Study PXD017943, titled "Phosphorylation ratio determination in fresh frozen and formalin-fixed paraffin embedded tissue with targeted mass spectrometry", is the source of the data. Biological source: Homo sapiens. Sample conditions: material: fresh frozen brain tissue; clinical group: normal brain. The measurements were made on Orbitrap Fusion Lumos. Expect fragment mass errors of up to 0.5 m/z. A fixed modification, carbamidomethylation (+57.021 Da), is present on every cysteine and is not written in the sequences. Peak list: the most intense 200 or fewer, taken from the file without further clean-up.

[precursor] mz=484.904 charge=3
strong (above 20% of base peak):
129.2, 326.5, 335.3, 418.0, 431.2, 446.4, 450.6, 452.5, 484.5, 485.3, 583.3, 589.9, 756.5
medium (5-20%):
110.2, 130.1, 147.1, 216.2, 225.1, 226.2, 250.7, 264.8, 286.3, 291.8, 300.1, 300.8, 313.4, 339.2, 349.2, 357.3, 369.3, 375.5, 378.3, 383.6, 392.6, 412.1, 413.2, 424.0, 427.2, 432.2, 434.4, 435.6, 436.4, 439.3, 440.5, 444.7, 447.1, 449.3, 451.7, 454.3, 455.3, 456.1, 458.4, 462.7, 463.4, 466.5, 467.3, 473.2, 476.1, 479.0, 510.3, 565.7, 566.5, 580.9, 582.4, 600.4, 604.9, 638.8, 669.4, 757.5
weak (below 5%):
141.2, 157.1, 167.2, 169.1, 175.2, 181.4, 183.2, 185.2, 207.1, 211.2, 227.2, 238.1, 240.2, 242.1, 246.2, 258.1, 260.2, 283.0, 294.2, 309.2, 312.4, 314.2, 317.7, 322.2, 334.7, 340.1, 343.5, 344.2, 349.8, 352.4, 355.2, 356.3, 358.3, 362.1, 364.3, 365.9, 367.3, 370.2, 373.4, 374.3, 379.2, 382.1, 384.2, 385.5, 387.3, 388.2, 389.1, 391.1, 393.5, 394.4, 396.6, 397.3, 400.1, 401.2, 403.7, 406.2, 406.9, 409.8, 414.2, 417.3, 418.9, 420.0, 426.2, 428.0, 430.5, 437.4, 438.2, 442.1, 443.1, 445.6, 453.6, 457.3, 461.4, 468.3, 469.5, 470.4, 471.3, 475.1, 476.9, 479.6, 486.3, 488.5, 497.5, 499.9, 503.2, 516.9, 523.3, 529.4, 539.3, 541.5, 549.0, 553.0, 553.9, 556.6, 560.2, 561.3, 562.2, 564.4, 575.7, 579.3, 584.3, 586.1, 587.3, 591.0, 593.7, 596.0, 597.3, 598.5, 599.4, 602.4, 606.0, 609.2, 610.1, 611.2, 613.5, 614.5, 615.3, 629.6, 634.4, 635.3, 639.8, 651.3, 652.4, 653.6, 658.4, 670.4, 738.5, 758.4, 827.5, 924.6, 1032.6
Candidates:
#1 HSHS[+79.9663]PASSPKPLK | 80%
#2 HS[+79.9663]HSPASSPKPLK | 15%
The doubt is over which residue is modified.
Ion assignments (best match):
- 452.5: prec-98^3+
- 335.3: y6^2+
- 129.2: y1-18
- 756.5: y7
- 431.2: b4-98
- 357.3: y3
- 264.8: b5-98^2+
- 582.4: y5
- 147.1: y1
- 669.4: y6
- 225.1: b2
- 300.1: b6-98^2+
- 757.5: y7 iso1
- 291.8: y5^2+
- 462.7: y9^2+
- 604.9: b12-98^2+
- 479.0: prec-18^3+
- 349.2: b6^2+
- 436.4: b8^2+ or b12^3+
- 467.3: y4-18
- 432.2: b4-98 iso1
- 358.3: y3 iso1
- 924.6: y9
- 670.4: y6 iso1
- 827.5: y8
- 260.2: y2